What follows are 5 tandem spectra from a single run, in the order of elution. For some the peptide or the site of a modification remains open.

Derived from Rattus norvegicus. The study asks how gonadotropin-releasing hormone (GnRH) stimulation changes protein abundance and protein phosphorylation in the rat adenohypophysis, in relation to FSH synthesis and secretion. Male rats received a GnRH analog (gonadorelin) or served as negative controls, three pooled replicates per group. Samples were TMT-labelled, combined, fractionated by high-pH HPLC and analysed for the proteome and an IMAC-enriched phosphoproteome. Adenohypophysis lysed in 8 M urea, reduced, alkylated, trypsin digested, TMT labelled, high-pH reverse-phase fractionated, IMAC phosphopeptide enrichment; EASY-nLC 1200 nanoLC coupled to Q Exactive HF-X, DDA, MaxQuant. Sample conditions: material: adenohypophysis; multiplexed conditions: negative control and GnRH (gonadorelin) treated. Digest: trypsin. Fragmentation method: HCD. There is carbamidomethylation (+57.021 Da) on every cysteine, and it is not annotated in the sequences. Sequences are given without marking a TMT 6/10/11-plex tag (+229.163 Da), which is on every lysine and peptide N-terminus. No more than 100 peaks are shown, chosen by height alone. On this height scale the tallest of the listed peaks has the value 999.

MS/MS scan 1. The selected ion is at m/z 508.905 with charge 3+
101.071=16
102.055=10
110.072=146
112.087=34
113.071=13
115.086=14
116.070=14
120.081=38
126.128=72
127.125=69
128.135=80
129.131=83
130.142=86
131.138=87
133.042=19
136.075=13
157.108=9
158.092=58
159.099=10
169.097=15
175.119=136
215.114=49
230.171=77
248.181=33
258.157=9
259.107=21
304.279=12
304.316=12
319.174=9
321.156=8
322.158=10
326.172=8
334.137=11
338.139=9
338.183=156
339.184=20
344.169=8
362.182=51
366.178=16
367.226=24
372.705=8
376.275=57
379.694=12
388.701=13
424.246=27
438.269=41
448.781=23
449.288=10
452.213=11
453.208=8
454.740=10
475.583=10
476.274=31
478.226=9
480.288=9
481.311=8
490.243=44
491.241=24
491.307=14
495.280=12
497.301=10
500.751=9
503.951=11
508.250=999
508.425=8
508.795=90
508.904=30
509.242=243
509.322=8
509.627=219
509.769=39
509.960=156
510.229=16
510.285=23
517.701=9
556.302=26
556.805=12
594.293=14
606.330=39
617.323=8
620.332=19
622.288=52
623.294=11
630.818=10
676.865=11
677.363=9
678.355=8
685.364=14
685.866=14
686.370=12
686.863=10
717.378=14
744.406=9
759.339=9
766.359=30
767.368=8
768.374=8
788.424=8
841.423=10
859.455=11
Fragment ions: y1 (376.275) | y2 (491.307) | y3 (606.330) | y4 (766.359) | y5^2 (452.213) | b3 (622.288) | b4 (759.339) | b6^2 (517.701) | a3 (594.293) | p^3 (508.904) | H immonium (110.072) | C(cam) immonium (133.042) | intact tag (230.171) | reporter (126.128) | reporter (127.125) | reporter (128.135) | reporter (129.131) | reporter (130.142) | reporter (131.138) | b3 13C (623.294) | y4 13C (767.368)
Ranked matches: {"CTMHCN(deam)DK": 0.45}

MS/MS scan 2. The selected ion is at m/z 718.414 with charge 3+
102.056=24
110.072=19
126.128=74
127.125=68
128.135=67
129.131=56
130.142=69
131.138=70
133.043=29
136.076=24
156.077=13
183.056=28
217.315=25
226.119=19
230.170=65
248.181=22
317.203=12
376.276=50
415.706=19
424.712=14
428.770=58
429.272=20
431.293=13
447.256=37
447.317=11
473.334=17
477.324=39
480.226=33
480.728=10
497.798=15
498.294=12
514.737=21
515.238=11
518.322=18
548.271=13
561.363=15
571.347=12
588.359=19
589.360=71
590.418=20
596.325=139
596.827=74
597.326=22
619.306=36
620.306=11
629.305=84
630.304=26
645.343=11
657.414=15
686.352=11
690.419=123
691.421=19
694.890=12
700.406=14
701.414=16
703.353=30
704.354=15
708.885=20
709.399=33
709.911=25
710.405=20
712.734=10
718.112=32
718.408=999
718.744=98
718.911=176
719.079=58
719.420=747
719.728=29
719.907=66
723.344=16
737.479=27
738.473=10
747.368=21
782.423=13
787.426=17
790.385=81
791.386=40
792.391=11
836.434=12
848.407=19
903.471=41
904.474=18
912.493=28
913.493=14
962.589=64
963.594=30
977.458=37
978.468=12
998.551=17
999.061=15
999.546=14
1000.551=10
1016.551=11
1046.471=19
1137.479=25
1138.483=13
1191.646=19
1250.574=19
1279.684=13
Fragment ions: y1 (376.276) | y2 (477.324) | y4 (737.479) | y6 (962.589) | b4^2 (428.770) | b7 (1191.646) | b7^2 (596.325) | b9^2 (708.885) | b10^2 (782.423) | y9-H2O (1279.684) | p-NH3^3 (712.734) | Y immonium (136.076) | intact tag (230.170) | reporter (126.128) | reporter (127.125) | reporter (128.135) | reporter (129.131) | reporter (130.142) | reporter (131.138) | b4^2 13C (429.272) | b7^2 13C (596.827) | b7^2 13C2 (597.326) | y6 13C (963.594)
Ranked matches: {"KGPN(deam)GYDPQFITK": 0.95}

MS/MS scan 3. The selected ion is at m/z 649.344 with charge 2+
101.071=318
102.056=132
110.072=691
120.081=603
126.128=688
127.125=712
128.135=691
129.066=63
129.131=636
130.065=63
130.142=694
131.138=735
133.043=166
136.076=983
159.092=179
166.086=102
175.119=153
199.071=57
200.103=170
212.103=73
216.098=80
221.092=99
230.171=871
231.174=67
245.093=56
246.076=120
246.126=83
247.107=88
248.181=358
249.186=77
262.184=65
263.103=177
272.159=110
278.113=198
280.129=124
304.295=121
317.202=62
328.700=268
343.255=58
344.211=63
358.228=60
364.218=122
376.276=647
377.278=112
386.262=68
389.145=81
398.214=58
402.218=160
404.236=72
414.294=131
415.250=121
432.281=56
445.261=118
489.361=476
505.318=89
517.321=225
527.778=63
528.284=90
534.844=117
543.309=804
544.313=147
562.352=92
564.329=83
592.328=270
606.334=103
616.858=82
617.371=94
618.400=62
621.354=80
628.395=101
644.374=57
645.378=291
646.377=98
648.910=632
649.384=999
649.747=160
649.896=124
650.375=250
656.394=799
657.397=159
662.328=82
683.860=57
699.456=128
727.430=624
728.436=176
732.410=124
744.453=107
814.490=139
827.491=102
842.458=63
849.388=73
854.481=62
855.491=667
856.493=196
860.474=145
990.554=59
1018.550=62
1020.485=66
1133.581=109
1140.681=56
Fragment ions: y1 (166.086) | y2 (280.129) | b1 (344.211) | b2 (415.250) | b3 (543.309) | b4 (656.394) | b5 (727.430) | b6 (855.491) | b7 (1018.550) | y2-NH3 (263.103) | a4 (628.395) | a6 (827.491) | a7 (990.554) | Q immonium (101.071) | F immonium (120.081) | Y immonium (136.076) | intact tag (230.171) | reporter (126.128) | reporter (127.125) | reporter (128.135) | reporter (129.131) | reporter (130.142) | reporter (131.138) | intact tag 13C (231.174) | b3 13C (544.313) | b4 13C (657.397) | b5 13C (728.436) | b6 13C (856.493)
Ranked matches: {"NAQLAQYNF": 0.99}

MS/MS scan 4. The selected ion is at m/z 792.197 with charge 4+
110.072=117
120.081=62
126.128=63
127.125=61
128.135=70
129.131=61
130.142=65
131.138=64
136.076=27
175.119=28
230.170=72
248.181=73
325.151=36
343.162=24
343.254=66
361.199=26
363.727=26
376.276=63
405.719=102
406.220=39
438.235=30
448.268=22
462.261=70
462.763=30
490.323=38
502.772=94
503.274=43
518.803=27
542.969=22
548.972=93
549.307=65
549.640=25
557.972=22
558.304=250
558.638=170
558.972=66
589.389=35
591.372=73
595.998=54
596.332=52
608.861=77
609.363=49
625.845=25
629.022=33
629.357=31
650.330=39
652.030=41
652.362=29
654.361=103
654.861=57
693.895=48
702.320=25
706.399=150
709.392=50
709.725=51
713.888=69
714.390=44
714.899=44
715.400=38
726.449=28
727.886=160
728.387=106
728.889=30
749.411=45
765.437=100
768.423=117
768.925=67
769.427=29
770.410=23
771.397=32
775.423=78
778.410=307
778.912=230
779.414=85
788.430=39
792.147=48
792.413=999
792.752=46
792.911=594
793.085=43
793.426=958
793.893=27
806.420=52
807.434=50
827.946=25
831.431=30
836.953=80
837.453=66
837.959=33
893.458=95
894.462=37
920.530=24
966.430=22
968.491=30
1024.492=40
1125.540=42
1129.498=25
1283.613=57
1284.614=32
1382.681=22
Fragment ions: y1 (376.276) | y6^2 (608.861) | y9^2 (788.430) | b1 (343.254) | b5^2 (405.719) | b6^2 (462.261) | b7^2 (518.803) | H immonium (110.072) | F immonium (120.081) | intact tag (230.170) | reporter (126.128) | reporter (127.125) | reporter (128.135) | reporter (129.131) | reporter (130.142) | reporter (131.138) | b5^2 13C (406.220) | b6^2 13C (462.763) | y6^2 13C (609.363)
Ranked matches: {"IDTHNIIVN(deam)QLVFPDPEKPCK": 0.65}

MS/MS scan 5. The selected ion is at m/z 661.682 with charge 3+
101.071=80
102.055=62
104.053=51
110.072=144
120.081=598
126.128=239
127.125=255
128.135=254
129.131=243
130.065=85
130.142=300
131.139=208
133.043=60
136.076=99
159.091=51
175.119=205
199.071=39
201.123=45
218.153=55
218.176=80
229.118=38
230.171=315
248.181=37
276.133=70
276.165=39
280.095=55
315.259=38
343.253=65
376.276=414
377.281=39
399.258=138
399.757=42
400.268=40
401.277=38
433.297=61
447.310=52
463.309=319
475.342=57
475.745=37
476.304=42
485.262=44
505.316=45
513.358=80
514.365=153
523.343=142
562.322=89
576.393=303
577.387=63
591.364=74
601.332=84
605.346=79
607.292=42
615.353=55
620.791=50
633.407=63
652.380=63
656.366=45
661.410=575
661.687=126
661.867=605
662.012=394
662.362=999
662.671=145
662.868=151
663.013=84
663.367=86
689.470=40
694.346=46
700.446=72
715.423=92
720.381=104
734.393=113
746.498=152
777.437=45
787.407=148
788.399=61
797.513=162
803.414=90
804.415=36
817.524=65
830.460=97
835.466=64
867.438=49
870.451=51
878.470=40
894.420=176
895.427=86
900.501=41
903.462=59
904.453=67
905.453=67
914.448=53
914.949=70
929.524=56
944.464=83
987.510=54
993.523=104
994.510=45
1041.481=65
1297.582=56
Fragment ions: y1 (175.119) | y5 (615.353) | y7 (787.407) | y8 (900.501) | y9 (987.510) | y14^2 (803.414) | b3 (607.292) | b4 (720.381) | b5 (867.438) | y9-H2O^2 (485.262) | Q immonium (101.071) | E immonium (102.055) | M immonium (104.053) | F immonium (120.081) | intact tag (230.171) | reporter (126.128) | reporter (127.125) | reporter (128.135) | reporter (129.131) | reporter (130.142) | reporter (131.139)
Ranked matches: {"M(ox)TELFQSLGDLNNVR as its M+1 isotope": 0.95}